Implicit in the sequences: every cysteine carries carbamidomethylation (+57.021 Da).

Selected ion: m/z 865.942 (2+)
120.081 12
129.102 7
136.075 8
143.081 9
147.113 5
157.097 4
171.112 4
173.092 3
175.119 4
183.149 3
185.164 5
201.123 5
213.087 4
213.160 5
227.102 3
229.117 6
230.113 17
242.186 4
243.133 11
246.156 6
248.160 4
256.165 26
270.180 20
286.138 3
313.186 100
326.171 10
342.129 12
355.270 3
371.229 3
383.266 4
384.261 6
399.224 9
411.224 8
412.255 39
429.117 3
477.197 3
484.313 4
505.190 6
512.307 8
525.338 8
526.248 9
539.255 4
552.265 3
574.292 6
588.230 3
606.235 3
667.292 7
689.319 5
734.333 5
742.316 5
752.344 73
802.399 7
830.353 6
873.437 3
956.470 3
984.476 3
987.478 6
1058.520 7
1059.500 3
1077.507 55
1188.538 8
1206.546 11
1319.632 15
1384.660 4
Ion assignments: 129.10 y1-H2O, 136.08 imm(Y), 143.08 b1, 147.11 y1, 157.10 GV internal, 171.11 IG internal, 185.16 VL-CO internal, 201.12 LD-CO internal, 213.09 DP internal, 213.16 VL internal, 227.10 EP internal, 229.12 LD internal, 243.13 LE internal, 248.16 y2, 256.17 b2, 270.18 IGV internal, 313.19 b3, 326.17 PLD internal, 342.13 DPE internal, 383.27 IGVL internal, 384.26 a4, 399.22 GVLE internal, 411.22 y3, 412.26 b4, 505.19 PEDY internal, 525.34 b5, 526.25 y4, 539.26 y9(2+), 552.27 PLDPE internal, 606.24 PEDYT internal, 667.29 PLDPED internal, 734.33 y6-H2O, 752.34 y6, 1059.50 y9-H2O, 1077.51 y9, 1188.54 y10-H2O, 1206.55 y10, 1319.63 y11
Potential peptides:
#1 [Carbamyl]-VIGVLEPLDPEDYTK | 99%
Backbone bonds with an ion: 11 of 14
Protein: Elongation factor G, mitochondrial (GFM1, Q96RP9)
Location: 552-566
Taxon: Homo sapiens
Measured neutral mass: 1729.869 Da
Order not shown by the fragments: P7-D9, P10-E11

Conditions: Organism: Homo sapiens. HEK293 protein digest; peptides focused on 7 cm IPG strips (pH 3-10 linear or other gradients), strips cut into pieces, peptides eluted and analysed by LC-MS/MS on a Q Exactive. Cleaved with trypsin. The data were collected using HCD fragmentation.